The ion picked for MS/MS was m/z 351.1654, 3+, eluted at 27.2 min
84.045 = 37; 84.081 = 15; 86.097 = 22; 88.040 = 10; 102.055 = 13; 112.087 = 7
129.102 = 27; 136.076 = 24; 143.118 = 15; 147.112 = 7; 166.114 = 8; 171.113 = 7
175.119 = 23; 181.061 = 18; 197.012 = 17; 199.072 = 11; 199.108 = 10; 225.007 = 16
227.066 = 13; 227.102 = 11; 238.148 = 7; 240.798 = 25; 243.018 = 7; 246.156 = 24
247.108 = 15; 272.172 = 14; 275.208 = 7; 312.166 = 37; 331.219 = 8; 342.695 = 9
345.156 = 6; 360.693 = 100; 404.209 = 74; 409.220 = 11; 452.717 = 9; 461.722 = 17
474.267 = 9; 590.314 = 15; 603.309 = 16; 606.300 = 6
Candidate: EDSPYERR (prob. 99%)
Mods: none
Chemical formula: C43H66N14O17
Monoisotopic mass: 1050.4730 Da
Precursor error: +1.3 ppm
Intensity explained: 57%
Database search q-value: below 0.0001
Protein match: phosphoribosylglycinamide formyltransferase 1 (pvdF, Q9I184)
Protein's organism: Pseudomonas aeruginosa
Observed mass: 1050.474 Da
Interpreted peaks:
84.045,imm(E-18)
88.040,imm(D)
102.055,a1
112.087,imm(R-17)
136.076,imm(Y)
166.114,y2^2
175.119,y1
227.066,b2-18
240.798,y5^3
312.166,y4^2
331.219,y2
360.693,y5^2
404.209,y6^2
452.717,y7-18^2
461.722,y7^2
606.300,y4-17

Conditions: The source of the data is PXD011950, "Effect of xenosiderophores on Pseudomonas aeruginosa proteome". The sample derives from Pseudomonas aeruginosa PAO1. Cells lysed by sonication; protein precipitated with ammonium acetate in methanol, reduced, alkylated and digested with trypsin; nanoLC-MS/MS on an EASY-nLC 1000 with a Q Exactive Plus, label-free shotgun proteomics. Sample conditions: strain: PAO1; material: cell lysate; medium: iron-starvation medium. Digested with trypsin.